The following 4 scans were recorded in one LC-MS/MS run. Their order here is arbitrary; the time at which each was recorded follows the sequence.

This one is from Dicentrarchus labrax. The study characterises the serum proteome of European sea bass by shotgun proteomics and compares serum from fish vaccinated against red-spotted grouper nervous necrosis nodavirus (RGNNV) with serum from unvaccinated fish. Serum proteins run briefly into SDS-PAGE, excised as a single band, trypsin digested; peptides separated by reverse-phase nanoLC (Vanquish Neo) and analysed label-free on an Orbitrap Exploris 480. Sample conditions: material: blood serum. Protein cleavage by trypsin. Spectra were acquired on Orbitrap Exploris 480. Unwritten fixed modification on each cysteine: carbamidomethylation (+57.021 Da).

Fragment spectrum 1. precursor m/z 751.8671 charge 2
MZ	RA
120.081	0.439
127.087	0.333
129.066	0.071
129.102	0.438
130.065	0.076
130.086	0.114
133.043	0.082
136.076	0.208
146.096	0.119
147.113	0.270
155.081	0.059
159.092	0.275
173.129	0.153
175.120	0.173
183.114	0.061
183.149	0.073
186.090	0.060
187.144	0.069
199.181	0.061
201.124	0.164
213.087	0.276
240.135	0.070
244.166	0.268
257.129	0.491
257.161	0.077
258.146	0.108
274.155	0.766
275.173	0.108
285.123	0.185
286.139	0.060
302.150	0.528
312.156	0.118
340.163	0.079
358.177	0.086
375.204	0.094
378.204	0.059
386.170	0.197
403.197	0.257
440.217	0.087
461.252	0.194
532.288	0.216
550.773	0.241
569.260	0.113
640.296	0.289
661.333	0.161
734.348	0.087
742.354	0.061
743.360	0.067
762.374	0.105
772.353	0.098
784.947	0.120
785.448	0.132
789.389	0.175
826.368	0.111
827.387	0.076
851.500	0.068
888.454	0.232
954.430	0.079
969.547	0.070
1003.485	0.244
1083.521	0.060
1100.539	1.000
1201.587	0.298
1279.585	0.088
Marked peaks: 120.081 -> Imm-F, 127.087 -> a_1, 129.102 -> y_1-H2O, 130.086 -> y_1-NH3, 147.113 -> y_1, 155.081 -> b_1, 159.092 -> Imm-W, 213.087 -> int. PD, 257.161 -> y_2-H2O, 258.146 -> y_2-NH3, 274.155 -> a_2, 275.173 -> y_2, 285.123 -> b_2-NH3, 302.150 -> b_2, 312.156 -> int. PDV, 375.204 -> a_3, 386.170 -> b_3-NH3, 403.197 -> b_3, 440.217 -> int. PDVQ, 461.252 -> y_3, 532.288 -> y_4, 550.773 -> y_9(2+), 569.260 -> int. PDVQE, 640.296 -> int. PDVQEA, 661.333 -> y_5, 743.360 -> precursor-NH3(2+), 789.389 -> y_6, 888.454 -> y_7, 954.430 -> b_8-NH3, 1003.485 -> y_8, 1083.521 -> y_9-NH3, 1100.539 -> y_9, 1201.587 -> y_10
Suggested sequence: (+26.02)-QFTPDVQEAWQK
Posterior probability: 85%
Other candidates: something else [15%]
tR = 71.7 min

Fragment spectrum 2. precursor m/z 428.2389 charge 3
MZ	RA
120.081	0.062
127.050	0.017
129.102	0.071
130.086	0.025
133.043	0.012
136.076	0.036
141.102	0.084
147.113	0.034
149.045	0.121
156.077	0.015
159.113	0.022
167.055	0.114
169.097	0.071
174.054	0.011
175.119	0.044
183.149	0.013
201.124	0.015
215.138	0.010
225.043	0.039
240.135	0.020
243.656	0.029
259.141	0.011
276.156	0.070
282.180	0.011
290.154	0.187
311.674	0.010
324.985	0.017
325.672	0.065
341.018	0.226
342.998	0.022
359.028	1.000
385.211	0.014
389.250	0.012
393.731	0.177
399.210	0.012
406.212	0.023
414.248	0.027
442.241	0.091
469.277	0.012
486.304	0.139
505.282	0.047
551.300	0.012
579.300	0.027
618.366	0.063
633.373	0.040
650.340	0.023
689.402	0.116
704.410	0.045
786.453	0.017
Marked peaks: 120.081 -> Imm-F, 156.077 -> b_3-H2O(2+), 175.119 -> y_1, 243.656 -> y_4(2+), 259.141 -> y_2-NH3, 290.154 -> b_5(2+), 325.672 -> b_6(2+), 389.250 -> y_3, 399.210 -> b_7(2+), 414.248 -> a_4, 442.241 -> b_4, 469.277 -> y_4-NH3, 486.304 -> y_4, 579.300 -> b_5, 633.373 -> y_5, 650.340 -> b_6, 704.410 -> y_6
Suggested sequence: RDGLHAFPITR
Posterior probability: 99%
tR = 31.6 min

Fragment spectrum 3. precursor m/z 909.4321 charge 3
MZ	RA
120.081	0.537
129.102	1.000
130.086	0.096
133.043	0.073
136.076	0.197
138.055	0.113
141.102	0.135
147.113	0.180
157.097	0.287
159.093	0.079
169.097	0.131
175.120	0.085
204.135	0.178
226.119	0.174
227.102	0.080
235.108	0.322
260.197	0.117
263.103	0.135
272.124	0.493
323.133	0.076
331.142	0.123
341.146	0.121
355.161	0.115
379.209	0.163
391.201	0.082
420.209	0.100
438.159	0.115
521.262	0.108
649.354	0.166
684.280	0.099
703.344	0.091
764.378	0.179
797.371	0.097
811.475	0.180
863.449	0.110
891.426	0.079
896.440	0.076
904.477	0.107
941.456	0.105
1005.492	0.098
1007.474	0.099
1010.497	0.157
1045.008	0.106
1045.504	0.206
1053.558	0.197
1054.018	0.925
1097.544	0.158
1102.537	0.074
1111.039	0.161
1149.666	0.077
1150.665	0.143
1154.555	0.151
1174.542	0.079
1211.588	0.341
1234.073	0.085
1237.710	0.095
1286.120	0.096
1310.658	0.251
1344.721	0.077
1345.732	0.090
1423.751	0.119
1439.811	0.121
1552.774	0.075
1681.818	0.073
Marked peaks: 120.081 -> Imm-F, 129.102 -> a_2, 130.086 -> y_1-NH3, 147.113 -> y_1, 157.097 -> b_2, 204.135 -> y_2, 226.119 -> int. PQ, 235.108 -> int. FS, 263.103 -> int. DF, 272.124 -> b_3, 355.161 -> int. PQE, 420.209 -> y_4, 521.262 -> y_5, 649.354 -> y_6, 684.280 -> int. PQEAEQ(+0.98), 764.378 -> y_7, 863.449 -> y_8, 941.456 -> y_17(2+), 1005.492 -> y_18(2+), 1045.008 -> y_19-H2O(2+), 1045.504 -> y_19-NH3(2+), 1054.018 -> y_19(2+), 1097.544 -> y_10, 1102.537 -> y_20-NH3(2+), 1111.039 -> y_20(2+), 1154.555 -> y_21(2+), 1211.588 -> y_11, 1310.658 -> y_12, 1423.751 -> y_13, 1552.774 -> y_14, 1681.818 -> y_15
Suggested sequence: GVDFSNPQEAEQ(+0.98)LVNSFVDKTSEGK
Posterior probability: 95%
tR = 95.6 min

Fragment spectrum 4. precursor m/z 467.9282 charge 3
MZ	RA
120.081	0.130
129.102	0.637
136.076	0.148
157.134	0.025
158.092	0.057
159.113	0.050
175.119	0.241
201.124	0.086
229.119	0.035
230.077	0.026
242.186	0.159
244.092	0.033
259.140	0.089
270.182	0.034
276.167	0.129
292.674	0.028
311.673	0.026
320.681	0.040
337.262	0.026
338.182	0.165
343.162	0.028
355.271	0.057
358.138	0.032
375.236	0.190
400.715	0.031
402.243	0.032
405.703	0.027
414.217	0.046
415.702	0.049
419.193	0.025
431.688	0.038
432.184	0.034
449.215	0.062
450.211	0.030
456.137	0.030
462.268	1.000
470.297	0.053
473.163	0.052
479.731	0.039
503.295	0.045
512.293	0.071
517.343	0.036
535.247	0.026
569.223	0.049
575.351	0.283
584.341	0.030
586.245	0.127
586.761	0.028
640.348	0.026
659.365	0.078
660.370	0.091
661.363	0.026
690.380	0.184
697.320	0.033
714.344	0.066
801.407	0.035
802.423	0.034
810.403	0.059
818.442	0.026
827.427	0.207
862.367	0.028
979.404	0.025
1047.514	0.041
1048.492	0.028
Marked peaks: 158.092 -> y_1-NH3, 175.119 -> y_1, 201.124 -> int. IS, 229.119 -> int. IN(+0.98), 230.077 -> int. N(+0.98)N, 242.186 -> b_2, 244.092 -> int. QD, 259.140 -> y_2-NH3, 276.167 -> y_2, 292.674 -> b_5(2+), 337.262 -> b_3-H2O, 343.162 -> int. IN(+0.98)N, 355.271 -> b_3, 358.138 -> int. N(+0.98)NQ, 375.236 -> y_3, 400.715 -> y_7-H2O(2+), 405.703 -> b_7-NH3(2+), 414.217 -> b_7(2+), 462.268 -> y_4, 470.297 -> b_4, 473.163 -> int. N(+0.98)NQD, 575.351 -> y_5, 584.341 -> b_5, 690.380 -> y_6, 801.407 -> y_7-NH3, 810.403 -> b_7-NH3, 818.442 -> y_7, 827.427 -> b_7, 1047.514 -> y_9
Suggested sequence: LKIN(+0.98)NQDISVTR
Posterior probability: 90%
Other candidates: LKINN(+0.98)QDISVTR [5%]
tR = 45.1 min